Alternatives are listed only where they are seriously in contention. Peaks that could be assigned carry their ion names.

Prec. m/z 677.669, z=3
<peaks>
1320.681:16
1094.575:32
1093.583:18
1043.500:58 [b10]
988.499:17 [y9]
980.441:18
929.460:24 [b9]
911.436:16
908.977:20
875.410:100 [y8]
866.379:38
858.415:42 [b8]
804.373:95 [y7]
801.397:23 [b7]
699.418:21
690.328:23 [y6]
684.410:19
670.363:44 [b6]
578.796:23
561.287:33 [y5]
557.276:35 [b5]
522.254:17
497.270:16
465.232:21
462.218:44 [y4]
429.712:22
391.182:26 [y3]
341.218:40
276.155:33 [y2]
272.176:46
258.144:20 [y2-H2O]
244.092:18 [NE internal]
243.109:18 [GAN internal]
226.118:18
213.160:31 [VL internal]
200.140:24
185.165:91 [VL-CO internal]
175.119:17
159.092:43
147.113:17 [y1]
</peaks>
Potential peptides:
* IPC(cam)SVLMGANLANEVADEK	probable
* PIC(cam)SVLMGANLANEVADEK	unlikely
The peaks leave doubt about the order of one residue pair.
Chemical formula: C85H143N23O30S2
Calculated mass: 2029.9813 Da
Cleavages seen: 14 of 18
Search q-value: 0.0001
Protein match: Glycerol-3-phosphate dehydrogenase [NAD(+)] (PSYICH_LOCUS12069, A0A9P0GG49)
Species: Psylliodes chrysocephalus
Order not shown by the fragments: I1-V5

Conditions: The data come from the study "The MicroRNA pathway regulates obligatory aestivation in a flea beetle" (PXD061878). The sample material stems from Psylliodes chrysocephalus. Experimental condition: material: whole body, adult females (pool of 4). Peptides were produced with trypsin as the protease. The instrument was Q Exactive, and the fragmentation method was HCD.